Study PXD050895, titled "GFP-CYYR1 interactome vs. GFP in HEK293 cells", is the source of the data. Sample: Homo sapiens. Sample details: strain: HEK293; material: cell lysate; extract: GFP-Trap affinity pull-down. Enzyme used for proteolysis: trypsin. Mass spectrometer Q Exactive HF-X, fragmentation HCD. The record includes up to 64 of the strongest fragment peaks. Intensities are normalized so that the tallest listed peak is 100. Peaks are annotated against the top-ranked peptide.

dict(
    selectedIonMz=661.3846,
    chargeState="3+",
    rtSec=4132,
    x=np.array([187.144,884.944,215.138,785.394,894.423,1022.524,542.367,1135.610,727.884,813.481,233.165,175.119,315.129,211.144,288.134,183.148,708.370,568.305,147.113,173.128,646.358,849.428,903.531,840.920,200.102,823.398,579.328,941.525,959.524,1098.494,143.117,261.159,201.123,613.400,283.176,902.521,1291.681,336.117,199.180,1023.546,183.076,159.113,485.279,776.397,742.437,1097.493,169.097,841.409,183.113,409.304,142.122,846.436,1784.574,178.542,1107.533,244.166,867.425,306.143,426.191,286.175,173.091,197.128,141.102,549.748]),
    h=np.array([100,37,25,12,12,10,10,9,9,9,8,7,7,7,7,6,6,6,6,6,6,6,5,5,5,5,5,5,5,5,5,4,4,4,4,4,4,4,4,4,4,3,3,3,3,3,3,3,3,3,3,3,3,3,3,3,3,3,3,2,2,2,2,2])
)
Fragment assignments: 147.11 y1, 542.37 y5, 613.40 y6, 742.44 y7, 813.48 y8, 261.16 b2, 846.44 b7, 959.52 b8, 941.53 b8-H2O, 233.17 a2
Call: LFLFHTSLPIAEAPGKLK
Conf.: fairly high
PTMs: none; Elemental formula: C96H152N22O23; Share of listed intensity explained: 12%; Backbone bonds with an ion: 8 of 17; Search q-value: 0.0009; Source protein: Protein transport protein Sec24C (SEC24C, P53992); Position in protein: 639-656; Protein's organism: Homo sapiens; Observed mass: 1981.132 Da; Order taken from the database: L1-F2, L3-S7, P9-I10, P14-L17
Probably mixed in: TIAQDYGVLKADEGISFR (3+), giving 175.12 y1, 215.14 b2, 286.18 b3, 894.42 y8, 1022.52 y9, 1135.61 y10